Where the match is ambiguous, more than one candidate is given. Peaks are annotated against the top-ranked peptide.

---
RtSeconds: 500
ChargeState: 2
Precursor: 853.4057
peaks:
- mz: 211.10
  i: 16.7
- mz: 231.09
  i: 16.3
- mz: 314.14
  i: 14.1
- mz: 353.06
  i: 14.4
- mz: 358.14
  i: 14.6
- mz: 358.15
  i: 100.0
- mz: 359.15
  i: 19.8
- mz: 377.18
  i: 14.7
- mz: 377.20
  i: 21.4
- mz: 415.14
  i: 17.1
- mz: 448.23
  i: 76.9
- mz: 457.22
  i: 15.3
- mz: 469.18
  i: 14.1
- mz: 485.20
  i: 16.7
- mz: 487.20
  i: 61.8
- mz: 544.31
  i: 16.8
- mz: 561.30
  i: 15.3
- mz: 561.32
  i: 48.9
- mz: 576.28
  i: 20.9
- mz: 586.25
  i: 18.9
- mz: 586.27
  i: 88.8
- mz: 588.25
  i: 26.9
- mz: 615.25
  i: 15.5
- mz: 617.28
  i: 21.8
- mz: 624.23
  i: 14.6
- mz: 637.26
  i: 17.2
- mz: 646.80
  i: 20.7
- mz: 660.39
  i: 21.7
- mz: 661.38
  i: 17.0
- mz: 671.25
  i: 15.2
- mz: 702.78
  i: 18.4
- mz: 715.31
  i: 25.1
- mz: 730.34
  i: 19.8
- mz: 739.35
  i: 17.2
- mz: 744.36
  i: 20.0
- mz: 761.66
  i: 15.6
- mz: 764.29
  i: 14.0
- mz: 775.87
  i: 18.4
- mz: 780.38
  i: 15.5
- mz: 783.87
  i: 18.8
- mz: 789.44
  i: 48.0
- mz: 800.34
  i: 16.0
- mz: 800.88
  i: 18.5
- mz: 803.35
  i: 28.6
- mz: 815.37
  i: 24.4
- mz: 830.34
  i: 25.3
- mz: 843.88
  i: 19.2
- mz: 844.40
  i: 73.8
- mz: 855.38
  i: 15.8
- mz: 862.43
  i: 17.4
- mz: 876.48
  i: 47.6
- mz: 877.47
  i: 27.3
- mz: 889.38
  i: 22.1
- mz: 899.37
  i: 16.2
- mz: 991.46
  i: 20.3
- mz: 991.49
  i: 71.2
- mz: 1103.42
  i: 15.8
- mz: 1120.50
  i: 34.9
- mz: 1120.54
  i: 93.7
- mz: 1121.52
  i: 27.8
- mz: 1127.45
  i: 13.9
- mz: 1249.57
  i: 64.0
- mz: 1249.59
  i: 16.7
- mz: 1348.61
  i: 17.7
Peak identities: 358.15 = b3, 377.20 = y3, 448.23 = y4, 457.22 = b4, 487.20 = internal EEVE, 561.32 = y5, 586.27 = b5, 660.39 = y6, 715.31 = b6, 730.34 = y13-H2O(2+), 739.35 = y13(2+), 789.44 = y7, 830.34 = b7, 844.40 = parent-H2O(2+), 876.48 = y8, 899.37 = b8-H2O, 991.49 = y9, 1120.54 = y10, 1127.45 = b10-H2O, 1249.57 = y11, 1348.61 = y12
What it could be:
1. VEEVEEDSEVLATEK (0.99)
Modified residues: none | Monoisotopic mass: 1704.7942 Da | Bond coverage: 11 of 14 | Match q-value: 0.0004 | Taxon: Mus musculus | Precursor neutral mass: 1704.797 Da | Residues whose order the peaks leave open: V1-E2, T13-K15

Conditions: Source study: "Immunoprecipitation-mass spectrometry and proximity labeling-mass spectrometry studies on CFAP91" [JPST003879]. The analysed material came from Mus musculus. The digest was prepared with trypsin.